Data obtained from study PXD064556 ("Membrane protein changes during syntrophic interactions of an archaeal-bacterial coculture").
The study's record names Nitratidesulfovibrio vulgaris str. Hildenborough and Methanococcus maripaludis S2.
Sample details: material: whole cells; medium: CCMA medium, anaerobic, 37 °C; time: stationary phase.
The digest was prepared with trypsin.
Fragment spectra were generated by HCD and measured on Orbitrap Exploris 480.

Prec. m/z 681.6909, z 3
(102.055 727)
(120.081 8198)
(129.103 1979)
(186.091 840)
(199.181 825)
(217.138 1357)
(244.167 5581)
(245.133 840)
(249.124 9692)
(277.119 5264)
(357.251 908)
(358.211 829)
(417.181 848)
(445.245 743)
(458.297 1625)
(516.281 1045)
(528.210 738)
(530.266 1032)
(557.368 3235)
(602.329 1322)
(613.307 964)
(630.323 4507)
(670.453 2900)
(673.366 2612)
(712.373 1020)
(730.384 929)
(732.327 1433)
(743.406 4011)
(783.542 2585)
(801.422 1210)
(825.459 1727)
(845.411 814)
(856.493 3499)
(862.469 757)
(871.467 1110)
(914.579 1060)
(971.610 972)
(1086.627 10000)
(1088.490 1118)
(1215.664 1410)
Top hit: MLETAGEIADGVLINASNPK
Confidence: very high, 99%
Molecular formula: C87H147N23O31S
Monoisotopic mass: 2042.0354 Da
Mass error: +7.6 ppm
Cleavages seen: 11 of 19
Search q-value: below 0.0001
Protein: 5,10-methylenetetrahydromethanopterin reductase (mer, Q6M159)
Position in protein: 155-174
Organism: Methanococcus maripaludis
Fragment ions:
(102.055 727) imm E
(120.081 8198) unassigned
(129.103 1979) y1-H2O
(186.091 840) unassigned
(199.181 825) unassigned
(217.138 1357) a2
(244.167 5581) y2
(245.133 840) b2
(249.124 9692) unassigned
(277.119 5264) unassigned
(357.251 908) unassigned
(358.211 829) y3
(417.181 848) unassigned
(445.245 743) y4
(458.297 1625) unassigned
(516.281 1045) y5
(528.210 738) unassigned
(530.266 1032) unassigned
(557.368 3235) unassigned
(602.329 1322) unassigned
(613.307 964) unassigned
(630.323 4507) y6
(670.453 2900) unassigned
(673.366 2612) unassigned
(712.373 1020) y14-NH3 2+
(730.384 929) unassigned
(732.327 1433) b7
(743.406 4011) y7
(783.542 2585) unassigned
(801.422 1210) unassigned
(825.459 1727) unassigned
(845.411 814) b8
(856.493 3499) y8
(862.469 757) unassigned
(871.467 1110) unassigned
(914.579 1060) unassigned
(971.610 972) unassigned
(1086.627 10000) unassigned
(1088.490 1118) b11
(1215.664 1410) unassigned